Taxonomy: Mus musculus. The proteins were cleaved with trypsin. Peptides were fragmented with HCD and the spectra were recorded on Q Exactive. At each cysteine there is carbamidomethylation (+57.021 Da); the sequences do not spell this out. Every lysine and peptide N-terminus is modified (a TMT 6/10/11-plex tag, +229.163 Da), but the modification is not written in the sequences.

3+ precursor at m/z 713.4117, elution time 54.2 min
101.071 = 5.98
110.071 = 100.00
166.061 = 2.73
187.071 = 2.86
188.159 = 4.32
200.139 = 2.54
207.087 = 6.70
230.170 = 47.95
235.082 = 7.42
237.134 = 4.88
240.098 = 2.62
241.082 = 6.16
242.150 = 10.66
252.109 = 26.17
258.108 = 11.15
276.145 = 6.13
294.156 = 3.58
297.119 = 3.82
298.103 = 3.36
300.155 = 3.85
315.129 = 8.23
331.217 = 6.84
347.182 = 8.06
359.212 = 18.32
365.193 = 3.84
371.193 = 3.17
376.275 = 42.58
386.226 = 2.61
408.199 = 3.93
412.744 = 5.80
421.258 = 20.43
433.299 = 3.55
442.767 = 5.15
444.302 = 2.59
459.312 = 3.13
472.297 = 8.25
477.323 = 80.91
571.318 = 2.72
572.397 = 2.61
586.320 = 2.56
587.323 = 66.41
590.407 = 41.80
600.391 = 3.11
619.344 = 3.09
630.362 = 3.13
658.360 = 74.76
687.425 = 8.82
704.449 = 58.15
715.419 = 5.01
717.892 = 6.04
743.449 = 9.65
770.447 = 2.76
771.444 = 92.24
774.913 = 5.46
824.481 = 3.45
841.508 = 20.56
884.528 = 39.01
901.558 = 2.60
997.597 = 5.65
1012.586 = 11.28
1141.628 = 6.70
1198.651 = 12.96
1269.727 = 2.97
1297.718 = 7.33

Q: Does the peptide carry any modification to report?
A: Nope.

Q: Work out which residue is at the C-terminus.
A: That is lysine (K).

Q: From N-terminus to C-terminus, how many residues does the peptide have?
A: It contains 15 residues.

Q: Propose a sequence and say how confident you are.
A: ELDAIIQEGVHNITK
Confidence: secure, 99%

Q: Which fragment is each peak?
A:
m/z 101.071: imm Q
m/z 110.071: imm H
m/z 187.071: internal DA
m/z 230.170: cleaved tag
m/z 237.134: internal VH
m/z 240.098: internal QE-H2O
m/z 242.150: internal IQ
m/z 252.109: internal HN
m/z 258.108: internal QE
m/z 294.156: internal GVH
m/z 297.119: internal QEG-H2O
m/z 300.155: internal LDA
m/z 315.129: internal QEG
m/z 331.217: a1
m/z 359.212: b1
m/z 365.193: internal HNI
m/z 371.193: internal IQE
m/z 376.275: y1
m/z 408.199: internal GVHN
m/z 412.744: y5-NH3²⁺
m/z 421.258: y5²⁺
m/z 444.302: a2
m/z 459.312: y2-H2O
m/z 472.297: b2
m/z 477.323: y2
m/z 572.397: y3-H2O
m/z 587.323: b3
m/z 590.407: y3
m/z 619.344: y9-NH3²⁺
m/z 630.362: a4
m/z 658.360: b4
m/z 687.425: y4-NH3
m/z 704.449: y4
m/z 717.892: b11²⁺
m/z 743.449: a5
m/z 771.444: b5
m/z 774.913: b12²⁺
m/z 824.481: y5-NH3
m/z 841.508: y5
m/z 884.528: b6
m/z 997.597: y7
m/z 1012.586: b7
m/z 1141.628: b8
m/z 1198.651: b9
m/z 1269.727: a10
m/z 1297.718: b10

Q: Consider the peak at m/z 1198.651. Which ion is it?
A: m/z 1198.651 = b9; the first 9 residues (ELDAIIQEG), charge 1+.

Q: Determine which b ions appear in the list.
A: b1, b2, b3, b4, b5, b6, b7, b8, b9, b10, b11 and b12.

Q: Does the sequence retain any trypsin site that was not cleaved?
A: No.

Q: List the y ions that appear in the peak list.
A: y1, y2, y3, y4, y5 and y7.